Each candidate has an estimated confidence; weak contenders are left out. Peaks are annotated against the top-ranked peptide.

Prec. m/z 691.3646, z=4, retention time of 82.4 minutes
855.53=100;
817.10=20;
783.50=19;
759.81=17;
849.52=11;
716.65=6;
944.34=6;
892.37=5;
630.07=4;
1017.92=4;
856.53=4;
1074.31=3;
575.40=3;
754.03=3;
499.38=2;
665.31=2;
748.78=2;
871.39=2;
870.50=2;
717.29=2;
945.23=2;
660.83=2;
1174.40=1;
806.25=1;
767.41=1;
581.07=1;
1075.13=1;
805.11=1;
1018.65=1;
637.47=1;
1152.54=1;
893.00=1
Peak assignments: 575.40: y5 | 748.78: y14++ | 499.38: y14+++ | 944.34: y17++ | 1017.92: y18++ | 1074.31: y19++ | 716.65: y19+++ | 759.81: y20+++ | 817.10: y22+++ | 783.50: y7-H2O or y21+++ | 849.52: y23-H2O+++ or y23-NH3+++ | 855.53: y23+++ or y8-NH3
Potential peptides:
  AQDTAELFFEDVRLPASALLGKENK (good)
Chemical formula: C123H196N32O40
Calculated monoisotopic mass: 2761.4287 Da
Bonds covered: 7 of 24
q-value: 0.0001

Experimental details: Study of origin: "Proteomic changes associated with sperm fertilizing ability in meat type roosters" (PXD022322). Organism(s): Gallus gallus. Sample details: material: spermatozoa. The sample was digested using trypsin. Acquisition instrument: LTQ Orbitrap Velos. Fragments were measured at unit resolution, so match them within 0.5 m/z.